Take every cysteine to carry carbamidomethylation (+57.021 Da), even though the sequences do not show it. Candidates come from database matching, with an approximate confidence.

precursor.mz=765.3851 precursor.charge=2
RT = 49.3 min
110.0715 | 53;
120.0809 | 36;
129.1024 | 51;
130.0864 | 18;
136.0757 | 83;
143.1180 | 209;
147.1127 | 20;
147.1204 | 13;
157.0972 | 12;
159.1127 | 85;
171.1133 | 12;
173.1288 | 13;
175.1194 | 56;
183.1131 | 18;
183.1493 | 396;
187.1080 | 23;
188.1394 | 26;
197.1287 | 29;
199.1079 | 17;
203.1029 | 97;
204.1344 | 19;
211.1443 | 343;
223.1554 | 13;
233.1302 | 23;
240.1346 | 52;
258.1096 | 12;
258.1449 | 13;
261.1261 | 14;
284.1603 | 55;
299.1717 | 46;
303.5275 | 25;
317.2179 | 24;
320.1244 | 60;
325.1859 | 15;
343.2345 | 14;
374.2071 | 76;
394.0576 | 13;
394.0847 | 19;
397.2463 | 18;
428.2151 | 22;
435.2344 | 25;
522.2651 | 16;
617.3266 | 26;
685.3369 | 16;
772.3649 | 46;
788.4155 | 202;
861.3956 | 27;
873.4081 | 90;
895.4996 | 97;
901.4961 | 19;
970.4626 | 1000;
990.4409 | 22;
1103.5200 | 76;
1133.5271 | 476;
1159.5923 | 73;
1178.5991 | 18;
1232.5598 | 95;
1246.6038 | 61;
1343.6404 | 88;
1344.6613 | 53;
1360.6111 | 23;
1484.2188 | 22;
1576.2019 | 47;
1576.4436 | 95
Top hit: SVPIYPTSYSPYR [high, 99%]
Modified residues: none; Formula: C72H104N16O21; Calculated monoisotopic mass: 1528.7562 Da; Precursor mass error: -0.4 ppm; Bond coverage: 10 of 12; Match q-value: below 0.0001; Taxon: Schistosoma mansoni
Ions assigned: 175.1194 is y1, 435.2344 is y3, 522.2651 is y4, 685.3369 is y5, 772.3649 is y6, 873.4081 is y7, 970.4626 is y8, 1133.5271 is y9, 1246.6038 is y10, 1343.6404 is y11, 187.1080 is b2, 284.1603 is b3, 397.2463 is b4, 159.1127 is a2, 171.1133 is internal PT-CO, 183.1493 is internal PI-CO, 197.1287 is internal VP, 199.1079 is internal PT, 211.1443 is internal PI, 374.2071 is internal PIY, 136.0757 is imm Y

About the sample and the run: The sample was obtained from Schistosoma mansoni. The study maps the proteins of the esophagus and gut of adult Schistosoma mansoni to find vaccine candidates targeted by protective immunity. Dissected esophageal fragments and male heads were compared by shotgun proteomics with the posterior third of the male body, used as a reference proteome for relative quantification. Recorded for this sample: material: esophageal fragment; time: adult, 45 days after mouse infection. Proteolysis was carried out with trypsin.